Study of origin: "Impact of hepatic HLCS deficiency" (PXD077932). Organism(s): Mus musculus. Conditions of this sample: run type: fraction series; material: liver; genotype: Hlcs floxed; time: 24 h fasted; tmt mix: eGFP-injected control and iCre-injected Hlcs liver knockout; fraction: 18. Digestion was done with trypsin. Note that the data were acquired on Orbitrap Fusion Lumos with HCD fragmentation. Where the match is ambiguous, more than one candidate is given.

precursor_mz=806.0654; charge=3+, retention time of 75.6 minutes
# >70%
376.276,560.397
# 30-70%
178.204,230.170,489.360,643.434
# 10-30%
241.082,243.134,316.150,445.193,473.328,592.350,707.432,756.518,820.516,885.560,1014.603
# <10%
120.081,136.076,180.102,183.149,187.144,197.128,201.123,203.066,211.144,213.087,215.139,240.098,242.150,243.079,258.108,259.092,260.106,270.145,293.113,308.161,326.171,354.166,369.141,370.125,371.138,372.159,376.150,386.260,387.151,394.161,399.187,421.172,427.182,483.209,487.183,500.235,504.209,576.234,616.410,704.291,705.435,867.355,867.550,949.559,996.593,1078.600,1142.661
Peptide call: SDLEMQYETLQEELM(ox)ALK(tmt)
Est. probability: 0.99
Runners-up: none
PTMs: oxidation on M15 and a TMT 6/10/11-plex tag on K18; Matched intensity: 77%; Cleavages seen: 13 of 17; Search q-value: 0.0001; Protein match: Keratin, type I cytoskeletal 9 (KRT9, P35527); Location: 272-289; Residues the ladder does not order: S1-D2, E8-Q11
Assignments:
| m/z | ion |
|---|---|
| 136.08 | immonium Y |
| 187.14 | int. TL-CO |
| 197.13 | int. TL-H2O |
| 203.07 | b(2) |
| 215.14 | int. TL |
| 230.17 | intact tag |
| 240.10 | int. QE-H2O |
| 241.08 | int. EE-H2O |
| 242.15 | int. LQ |
| 243.13 | int. LE |
| 258.11 | int. QE |
| 259.09 | int. EE |
| 260.11 | int. MQ |
| 293.11 | int. YE |
| 316.15 | b(3) |
| 369.14 | int. QEE-H2O |
| 376.15 | int. YET-H2O |
| 376.28 | y(1) |
| 387.15 | int. QEE |
| 394.16 | int. YET |
| 421.17 | int. QYE |
| 427.18 | b(4)-H2O |
| 445.19 | b(4) |
| 489.36 | y(2) |
| 500.24 | int. LQEE |
| 560.40 | y(3) |
| 576.23 | b(5) |
| 643.43 | y(4)-CH4SO |
| 704.29 | b(6) |
| 707.43 | y(4) |
| 756.52 | y(5)-CH4SO |
| 820.52 | y(5) |
| 867.36 | b(7) |
| 885.56 | y(6)-CH4SO |
| 949.56 | y(6) |
| 1014.60 | y(7)-CH4SO |
| 1078.60 | y(7) |
| 1142.66 | y(8)-CH4SO |